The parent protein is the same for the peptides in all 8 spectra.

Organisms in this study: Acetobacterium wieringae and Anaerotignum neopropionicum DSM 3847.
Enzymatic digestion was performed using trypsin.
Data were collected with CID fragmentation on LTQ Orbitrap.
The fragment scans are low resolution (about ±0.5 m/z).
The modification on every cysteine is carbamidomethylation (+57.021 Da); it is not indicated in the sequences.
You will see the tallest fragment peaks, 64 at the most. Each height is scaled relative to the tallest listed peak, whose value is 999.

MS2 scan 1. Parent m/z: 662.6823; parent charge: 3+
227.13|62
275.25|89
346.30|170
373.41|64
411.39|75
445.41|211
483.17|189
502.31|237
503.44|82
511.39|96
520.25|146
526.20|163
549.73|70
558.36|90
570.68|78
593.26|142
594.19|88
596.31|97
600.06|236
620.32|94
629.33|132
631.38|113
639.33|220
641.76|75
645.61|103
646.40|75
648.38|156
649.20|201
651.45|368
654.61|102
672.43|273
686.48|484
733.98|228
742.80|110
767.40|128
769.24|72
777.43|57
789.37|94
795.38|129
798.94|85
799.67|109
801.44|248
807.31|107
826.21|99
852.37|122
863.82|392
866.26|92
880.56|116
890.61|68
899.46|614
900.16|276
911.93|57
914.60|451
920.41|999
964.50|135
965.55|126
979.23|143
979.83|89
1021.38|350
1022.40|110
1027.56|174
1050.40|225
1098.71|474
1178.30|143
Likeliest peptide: TSPYAFQGLGYEGLELLK
Confidence: confident, 99%
Other contenders: -
Ion assignments:
y3 373.41
y4 502.31
y6 672.43
y7 801.44
y8 964.50
y9 1021.38
y9++ 511.39
y11++ 596.31
y14++ 769.24
y16++ 899.46
b5 520.25
b7 795.38
b8 852.37
b11++ 593.26
b13++ 686.48
b14++ 742.80
b15++ 807.31
b16++ 863.82
b17++ 920.41
y12-H2O++ 651.45
y16-H2O++ 890.61
b7-H2O 777.43
a6 639.33
a7 767.40
y13++ or b14-H2O++ 733.98
y4 M+1 503.44

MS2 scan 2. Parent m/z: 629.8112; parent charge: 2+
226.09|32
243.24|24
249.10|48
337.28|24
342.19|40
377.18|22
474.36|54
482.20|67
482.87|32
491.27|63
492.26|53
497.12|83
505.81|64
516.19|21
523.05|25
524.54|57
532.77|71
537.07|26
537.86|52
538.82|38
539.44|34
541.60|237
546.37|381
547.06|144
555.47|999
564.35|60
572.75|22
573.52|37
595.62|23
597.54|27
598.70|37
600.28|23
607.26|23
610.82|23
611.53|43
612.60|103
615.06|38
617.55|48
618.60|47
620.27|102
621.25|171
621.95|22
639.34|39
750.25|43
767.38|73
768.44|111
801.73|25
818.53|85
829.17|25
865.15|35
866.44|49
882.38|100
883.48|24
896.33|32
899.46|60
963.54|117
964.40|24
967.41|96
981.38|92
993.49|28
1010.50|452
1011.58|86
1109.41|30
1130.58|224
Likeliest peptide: KYAEFENKVM
Confidence: confident, 99%
Other contenders: -
Ion assignments:
y2 249.10
y3 377.18
y4 491.27
y5 620.27
y6 767.38
y7 896.33
y8 967.41
y9 1130.58
b4 492.26
b5 639.34
b6 768.44
b7 882.38
b8 1010.50
b9++ 555.47
b8-NH3 993.49
b9-H2O++ 546.37
b7 M+1 883.48
b8 M+1 1011.58

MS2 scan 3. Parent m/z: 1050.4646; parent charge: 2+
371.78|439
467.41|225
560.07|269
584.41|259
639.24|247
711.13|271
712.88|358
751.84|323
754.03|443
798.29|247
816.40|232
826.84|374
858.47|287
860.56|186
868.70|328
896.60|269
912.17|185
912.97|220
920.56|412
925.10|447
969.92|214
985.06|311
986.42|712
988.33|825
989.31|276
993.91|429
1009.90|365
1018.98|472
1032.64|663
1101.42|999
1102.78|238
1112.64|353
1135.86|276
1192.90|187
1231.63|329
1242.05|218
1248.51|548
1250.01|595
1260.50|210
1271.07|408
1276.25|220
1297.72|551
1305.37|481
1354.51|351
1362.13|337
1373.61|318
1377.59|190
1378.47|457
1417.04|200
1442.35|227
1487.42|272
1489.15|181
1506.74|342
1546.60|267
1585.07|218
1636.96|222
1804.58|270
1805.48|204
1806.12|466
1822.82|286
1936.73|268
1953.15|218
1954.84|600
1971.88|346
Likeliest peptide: GMSSTMQEFLM[+15.9949]SAEYIMK
Confidence: confident, 99%
Other contenders: -
Ion assignments:
y8 988.33
y9 1101.42
y10 1248.51
y11 1377.59
y15++ 912.97
b14 1546.60
b16 1822.82
b16-H2O 1804.58
b17-NH3 1936.73
y8 M+1 989.31
b16-H2O M+1 1805.48

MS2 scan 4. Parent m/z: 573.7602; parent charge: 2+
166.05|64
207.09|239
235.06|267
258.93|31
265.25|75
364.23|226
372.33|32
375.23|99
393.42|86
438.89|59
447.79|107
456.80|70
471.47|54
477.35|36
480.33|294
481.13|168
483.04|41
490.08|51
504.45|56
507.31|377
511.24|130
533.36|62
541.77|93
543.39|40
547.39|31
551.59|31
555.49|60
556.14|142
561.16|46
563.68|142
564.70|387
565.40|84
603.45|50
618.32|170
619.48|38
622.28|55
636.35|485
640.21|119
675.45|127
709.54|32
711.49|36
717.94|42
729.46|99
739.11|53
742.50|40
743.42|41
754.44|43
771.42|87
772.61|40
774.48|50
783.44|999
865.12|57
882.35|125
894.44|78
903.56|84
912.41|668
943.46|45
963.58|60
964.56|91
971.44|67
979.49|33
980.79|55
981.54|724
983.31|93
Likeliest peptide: YAEFENKVM[+15.9949]
Confidence: confident, 99%
Other contenders: -
Ion assignments:
y1 166.05
y2 265.25
y3 393.42
y4 507.31
y5 636.35
y6 783.44
y7 912.41
y7++ 456.80
y8 983.31
b2 235.06
b3 364.23
b4 511.24
b5 640.21
b6 754.44
b7 882.35
b8 981.54
y3-H2O 375.23
y5-H2O 618.32
y7-H2O 894.44
y7-H2O++ 447.79
b5-H2O 622.28
b8-H2O 963.58
b8-NH3 964.56
a2 207.09
p-H2O++ 564.70
y5-H2O M+1 619.48

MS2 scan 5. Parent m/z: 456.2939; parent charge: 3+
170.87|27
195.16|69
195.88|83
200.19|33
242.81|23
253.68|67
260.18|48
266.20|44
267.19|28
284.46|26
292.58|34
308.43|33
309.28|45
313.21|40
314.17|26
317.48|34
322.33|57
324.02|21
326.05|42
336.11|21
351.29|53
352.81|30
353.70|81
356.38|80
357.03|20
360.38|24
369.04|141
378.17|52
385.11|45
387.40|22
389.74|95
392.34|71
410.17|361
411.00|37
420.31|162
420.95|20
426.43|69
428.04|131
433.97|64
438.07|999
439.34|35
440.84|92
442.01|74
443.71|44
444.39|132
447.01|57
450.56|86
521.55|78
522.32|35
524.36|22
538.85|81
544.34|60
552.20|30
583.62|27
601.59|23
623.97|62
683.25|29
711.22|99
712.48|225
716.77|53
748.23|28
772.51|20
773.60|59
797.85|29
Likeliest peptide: ELGKIDKPILLK
Confidence: fairly confident, 90%
Other contenders: -
Ion assignments:
y2 260.18
y6++ 356.38
b4 428.04
b4-H2O 410.17
p-H2O+++ 450.56
b4-H2O M+1 411.00

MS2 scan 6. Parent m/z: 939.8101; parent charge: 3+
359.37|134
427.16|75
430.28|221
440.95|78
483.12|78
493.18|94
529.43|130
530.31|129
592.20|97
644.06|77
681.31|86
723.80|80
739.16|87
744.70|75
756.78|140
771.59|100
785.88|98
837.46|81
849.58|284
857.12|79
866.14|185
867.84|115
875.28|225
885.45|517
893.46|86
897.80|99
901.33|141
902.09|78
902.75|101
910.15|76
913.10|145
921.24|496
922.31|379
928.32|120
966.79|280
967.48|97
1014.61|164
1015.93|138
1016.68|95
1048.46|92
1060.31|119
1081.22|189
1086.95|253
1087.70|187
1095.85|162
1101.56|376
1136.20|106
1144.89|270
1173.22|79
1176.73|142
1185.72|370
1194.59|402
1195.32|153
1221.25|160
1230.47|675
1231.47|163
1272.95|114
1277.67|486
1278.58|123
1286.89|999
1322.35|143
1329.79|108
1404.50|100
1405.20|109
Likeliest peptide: KIGEGTISVMAGPCSVESEEQVVAIAR
Confidence: confident, 99%
Other contenders: -
Ion assignments:
y3 359.37
y4 430.28
y5 529.43
y9 1014.61
y10 1101.56
y12 1329.79
y15++ 837.46
y16++ 866.14
y17++ 901.33
y20++ 1060.31
b11 1087.70
b15++ 744.70
b18++ 902.75
b21++ 1095.85
b23++ 1194.59
b25++ 1286.89
b26++ 1322.35
y16-H2O++ 857.12
b7-H2O 681.31
b22-H2O++ 1136.20
b23-H2O++ 1185.72
b24-H2O++ 1221.25
b25-H2O++ 1277.67
y8 or b9 885.45
y18++ or b19++ 966.79
y19++ or b10 1016.68
b22++ or b12 1144.89
y11 or b24++ 1230.47

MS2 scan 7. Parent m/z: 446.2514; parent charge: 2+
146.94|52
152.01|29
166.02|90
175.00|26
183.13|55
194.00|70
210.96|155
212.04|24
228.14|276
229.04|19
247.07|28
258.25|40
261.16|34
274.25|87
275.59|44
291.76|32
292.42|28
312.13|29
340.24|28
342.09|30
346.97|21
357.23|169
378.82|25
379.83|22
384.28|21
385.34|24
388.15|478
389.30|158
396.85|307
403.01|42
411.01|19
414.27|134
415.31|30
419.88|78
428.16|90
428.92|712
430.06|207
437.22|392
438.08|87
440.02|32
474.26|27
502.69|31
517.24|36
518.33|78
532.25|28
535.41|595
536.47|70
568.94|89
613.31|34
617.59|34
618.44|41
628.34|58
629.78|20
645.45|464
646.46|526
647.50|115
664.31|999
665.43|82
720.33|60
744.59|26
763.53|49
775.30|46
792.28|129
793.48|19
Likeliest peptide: VQEPYKK
Confidence: confident, 99%
Other contenders: -
Ion assignments:
y1 146.94
y4 535.41
y5 664.31
y6 792.28
y6++ 396.85
b2 228.14
b3 357.23
y2-NH3 258.25
y4-NH3 518.33
b2-NH3 210.96
b3-NH3 340.24
p-H2O++ 437.22
y4 M+1 536.47
y5 M+1 665.43

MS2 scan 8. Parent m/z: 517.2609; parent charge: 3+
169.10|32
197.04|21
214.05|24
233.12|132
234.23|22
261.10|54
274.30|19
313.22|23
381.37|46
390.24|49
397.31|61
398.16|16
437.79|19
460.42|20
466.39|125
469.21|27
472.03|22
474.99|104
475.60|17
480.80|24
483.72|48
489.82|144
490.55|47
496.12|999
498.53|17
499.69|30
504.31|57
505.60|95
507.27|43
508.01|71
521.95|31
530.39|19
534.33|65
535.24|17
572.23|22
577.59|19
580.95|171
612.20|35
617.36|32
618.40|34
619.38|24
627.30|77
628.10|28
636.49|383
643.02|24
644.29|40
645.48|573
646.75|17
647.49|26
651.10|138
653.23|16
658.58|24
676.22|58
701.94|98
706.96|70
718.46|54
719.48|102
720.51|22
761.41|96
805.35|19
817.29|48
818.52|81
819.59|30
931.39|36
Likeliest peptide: M[+15.9949]IETQGLNIHYSK
Confidence: confident, 99%
Other contenders: -
Ion assignments:
y3 397.31
y4 534.33
y5 647.49
y6 761.41
y6++ 381.37
y8++ 466.39
y10++ 580.95
y11++ 645.48
y12++ 701.94
b2 261.10
b3 390.24
y11-H2O++ 636.49
a2 233.12
y3 M+1 398.16
y4 M+1 535.24

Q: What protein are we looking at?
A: 3-deoxy-7-phosphoheptulonate synthase (aroF, A0A1F2PIE3, Acetobacterium wieringae).

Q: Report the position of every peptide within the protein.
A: MIETQGLNIHYSK (20-32), VQEPYKK (65-71), KIGEGTISVMAGPCSVESEEQVVAIAR (89-115), TSPYAFQGLGYEGLELLK (134-151), ELGKIDKPILLK (195-206), GMSSTMQEFLMSAEYIMK (208-225), KYAEFENKVM (327-336), YAEFENKVM (328-336).

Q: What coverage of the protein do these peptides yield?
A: Out of 336 residues, 105; that is 31%.